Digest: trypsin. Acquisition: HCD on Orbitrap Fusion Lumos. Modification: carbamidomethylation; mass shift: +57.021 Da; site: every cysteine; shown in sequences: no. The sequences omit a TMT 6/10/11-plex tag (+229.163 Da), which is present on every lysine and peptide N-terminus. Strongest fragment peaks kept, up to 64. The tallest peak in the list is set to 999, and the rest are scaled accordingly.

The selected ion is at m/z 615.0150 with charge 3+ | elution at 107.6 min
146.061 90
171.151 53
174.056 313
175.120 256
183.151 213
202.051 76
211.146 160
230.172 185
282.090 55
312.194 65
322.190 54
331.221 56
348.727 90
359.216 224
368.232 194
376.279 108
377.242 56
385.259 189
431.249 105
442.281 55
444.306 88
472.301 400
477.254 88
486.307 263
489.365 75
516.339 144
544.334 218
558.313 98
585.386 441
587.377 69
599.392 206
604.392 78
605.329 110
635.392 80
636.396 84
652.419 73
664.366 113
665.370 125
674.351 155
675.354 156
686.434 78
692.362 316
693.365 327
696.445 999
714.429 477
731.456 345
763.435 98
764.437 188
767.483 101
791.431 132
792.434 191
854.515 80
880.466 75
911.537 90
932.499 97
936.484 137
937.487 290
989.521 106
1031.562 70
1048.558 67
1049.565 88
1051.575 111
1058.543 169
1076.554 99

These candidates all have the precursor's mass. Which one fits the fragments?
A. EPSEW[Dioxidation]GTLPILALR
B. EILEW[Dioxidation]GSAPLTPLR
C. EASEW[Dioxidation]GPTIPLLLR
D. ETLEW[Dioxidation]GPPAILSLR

Option: B; peptide: EILEW[Dioxidation]GSAPLTPLR. Matched ions (b and y): 2 for A, 16 for B, 2 for C and 2 for D.

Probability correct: 90%
Peak annotations: 175.120 = y1, 183.151 = PL-CO internal, 211.146 = PL internal, 230.172 = intact tag, 312.194 = PLT internal, 331.221 = a1, 348.727 = y6 2+, 359.216 = b1, 368.232 = y3-NH3, 385.259 = y3, 444.306 = a2, 472.301 = b2, 486.307 = y4, 585.386 = b3, 599.392 = y5, 686.434 = a4, 696.445 = y6, 714.429 = b4, 767.483 = y7, 854.515 = y8, 911.537 = y9, 932.499 = b5, 989.521 = b6, 1048.558 = a7, 1049.565 = a7 iso1, 1058.543 = b7-H2O, 1076.554 = b7